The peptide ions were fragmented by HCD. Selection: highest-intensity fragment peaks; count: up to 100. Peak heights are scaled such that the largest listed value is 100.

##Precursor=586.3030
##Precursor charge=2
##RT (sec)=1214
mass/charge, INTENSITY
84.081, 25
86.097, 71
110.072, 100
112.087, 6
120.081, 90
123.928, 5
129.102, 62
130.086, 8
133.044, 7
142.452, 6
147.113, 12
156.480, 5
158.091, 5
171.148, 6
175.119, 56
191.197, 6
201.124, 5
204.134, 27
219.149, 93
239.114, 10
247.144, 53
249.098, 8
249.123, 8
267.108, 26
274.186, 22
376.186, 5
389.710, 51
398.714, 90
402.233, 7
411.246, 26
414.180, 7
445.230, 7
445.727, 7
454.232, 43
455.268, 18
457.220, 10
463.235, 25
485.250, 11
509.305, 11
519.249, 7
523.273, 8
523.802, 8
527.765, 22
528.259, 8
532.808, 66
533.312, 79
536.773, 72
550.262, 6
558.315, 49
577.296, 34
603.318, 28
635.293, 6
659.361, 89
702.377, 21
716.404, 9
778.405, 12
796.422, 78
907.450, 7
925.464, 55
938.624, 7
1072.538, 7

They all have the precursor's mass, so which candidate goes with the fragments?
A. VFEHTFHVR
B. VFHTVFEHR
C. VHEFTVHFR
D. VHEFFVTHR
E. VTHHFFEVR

Which one? A, VFEHTFHVR. How many b and y ions match? 13 for A, 7 for B, 5 for C, 4 for D and 5 for E.

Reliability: 0.99
Marked peaks: 175.119 y1+ +R | 274.186 y2+ +V | 411.246 y3+ +H | 558.315 y4+ +F | 659.361 y5+ +T | 796.422 y6+ +H | 398.714 y6++ | 925.464 y7+ +E | 463.235 y7++ | 1072.538 y8+ +F | 536.773 y8++ | 247.144 b2+ +VF | 376.186 b3+ +E | 158.091 y1-NH3+ | 778.405 y6-H2O+ | 389.710 y6-H2O++ | 907.450 y7-H2O+ | 454.232 y7-H2O++ | 527.765 y8-H2O++ | 528.259 y8-NH3++ | 219.149 a2+ | 577.296 precursor-H2O++ | 239.114 internal HT | 249.098 internal EH-H2O | 249.123 internal TF | 267.108 internal EH | 414.180 internal FEH | 485.250 internal TFHV | 110.072 imm(H) | 112.087 imm(R-NH3) | 120.081 imm(F)